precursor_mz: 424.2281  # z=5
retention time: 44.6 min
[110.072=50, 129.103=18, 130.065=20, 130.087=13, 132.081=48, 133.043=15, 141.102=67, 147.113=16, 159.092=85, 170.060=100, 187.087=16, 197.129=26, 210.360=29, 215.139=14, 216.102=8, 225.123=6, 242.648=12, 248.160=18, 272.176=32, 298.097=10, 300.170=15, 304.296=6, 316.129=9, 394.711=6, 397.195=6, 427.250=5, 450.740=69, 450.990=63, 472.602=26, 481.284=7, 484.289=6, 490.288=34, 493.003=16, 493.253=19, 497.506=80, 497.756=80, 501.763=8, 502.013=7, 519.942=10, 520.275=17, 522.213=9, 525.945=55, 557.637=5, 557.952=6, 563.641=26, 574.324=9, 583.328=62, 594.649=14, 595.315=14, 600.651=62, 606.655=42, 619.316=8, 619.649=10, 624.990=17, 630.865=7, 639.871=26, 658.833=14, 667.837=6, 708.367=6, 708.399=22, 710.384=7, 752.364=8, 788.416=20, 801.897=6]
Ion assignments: 147.113 -> y1; 248.160 -> y2; 484.289 -> y4; 242.648 -> y4++; 710.384 -> y6; 490.288 -> y8++; 583.328 -> y9++; 639.871 -> y10++; 708.399 -> y11++; 472.602 -> y11+++; 788.416 -> y12++; 525.945 -> y12+++; 563.641 -> y13+++; 606.655 -> y14+++; 300.170 -> b2; 129.103 -> y1-H2O; 130.087 -> y1-NH3; 595.315 -> y5-H2O; 481.284 -> y8-H2O++; 574.324 -> y9-H2O++; 630.865 -> y10-H2O++; 272.176 -> a2; 110.072 -> imm(H); 133.043 -> imm(C(cam)); 159.092 -> imm(W)
Possible sequences:
* LWELC(cam)HLWLRPEVHTK: 98%
Formula: C99H149N27O23S | Mass error: +0.0 ppm | Backbone bonds with an ion: 11 of 15 | Organism: Homo sapiens | Precursor neutral mass: 2116.104 Da | Order not shown by the fragments: L1-W2, L9-R10, P11-E12, V13-H14

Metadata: Organism of origin: Homo sapiens. Sample conditions: strain: U2OS; material: cells; method: Q Exactive HF; fraction: F6. The enzyme used for digestion was trypsin. Fragmentation by HCD.